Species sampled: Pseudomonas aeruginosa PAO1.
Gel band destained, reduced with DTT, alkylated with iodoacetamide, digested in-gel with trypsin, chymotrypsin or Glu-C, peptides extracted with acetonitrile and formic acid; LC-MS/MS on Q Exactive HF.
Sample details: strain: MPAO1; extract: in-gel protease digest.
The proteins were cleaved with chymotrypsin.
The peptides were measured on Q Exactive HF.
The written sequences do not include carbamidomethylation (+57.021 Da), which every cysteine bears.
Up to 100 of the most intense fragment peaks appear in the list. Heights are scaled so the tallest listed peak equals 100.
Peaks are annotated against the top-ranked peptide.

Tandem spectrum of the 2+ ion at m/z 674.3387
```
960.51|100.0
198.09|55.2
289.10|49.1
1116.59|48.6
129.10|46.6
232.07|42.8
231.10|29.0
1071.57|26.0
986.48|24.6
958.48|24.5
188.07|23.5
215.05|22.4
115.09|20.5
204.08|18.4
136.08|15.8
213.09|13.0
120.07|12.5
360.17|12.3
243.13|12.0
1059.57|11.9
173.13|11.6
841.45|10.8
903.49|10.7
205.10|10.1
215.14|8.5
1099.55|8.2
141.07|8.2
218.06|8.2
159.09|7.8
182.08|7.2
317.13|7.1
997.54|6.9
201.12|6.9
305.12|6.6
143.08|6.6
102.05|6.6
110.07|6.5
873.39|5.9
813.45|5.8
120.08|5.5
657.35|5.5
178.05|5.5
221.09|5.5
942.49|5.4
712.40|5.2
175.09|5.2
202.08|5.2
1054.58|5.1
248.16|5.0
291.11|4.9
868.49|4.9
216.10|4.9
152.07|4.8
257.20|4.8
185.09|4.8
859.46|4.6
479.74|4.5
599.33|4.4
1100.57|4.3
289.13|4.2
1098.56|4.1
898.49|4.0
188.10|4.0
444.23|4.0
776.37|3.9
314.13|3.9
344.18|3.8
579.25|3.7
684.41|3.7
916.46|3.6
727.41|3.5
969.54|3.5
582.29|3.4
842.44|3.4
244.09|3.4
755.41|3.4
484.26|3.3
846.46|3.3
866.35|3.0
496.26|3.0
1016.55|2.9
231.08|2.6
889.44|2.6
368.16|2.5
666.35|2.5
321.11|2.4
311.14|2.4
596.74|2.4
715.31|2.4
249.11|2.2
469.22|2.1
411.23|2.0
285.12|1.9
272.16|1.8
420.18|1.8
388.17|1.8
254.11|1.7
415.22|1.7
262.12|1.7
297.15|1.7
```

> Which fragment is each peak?
102.05 (y(1)-H2O), 120.07 (y(1)), 204.08 (a(2)), 231.10 (y(2)-H2O), 232.07 (b(2)), 249.11 (y(2)), 272.16 (internal TGI), 289.10 (b(3)), 317.13 (internal CGV), 344.18 (y(3)-H2O), 360.17 (a(4)), 388.17 (b(4)), 415.22 (y(8)-NH3++), 846.46 (y(8)), 873.39 (b(10)), 903.49 (y(9)), 942.49 (y(10)-H2O), 958.48 (a(11)), 960.51 (y(10)), 986.48 (b(11)), 1059.57 (y(11)), 1071.57 (a(12)), 1099.55 (b(12)), 1116.59 (y(12))

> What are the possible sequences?
ACGVGGGRTGIIET (confident, 99%)

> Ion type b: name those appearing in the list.
b2, b3, b4, b10, b11 and b12.

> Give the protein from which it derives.
Ketol-acid reductoisomerase (NADP(+)) (ilvC, Q9HVA2), residues 168 to 181.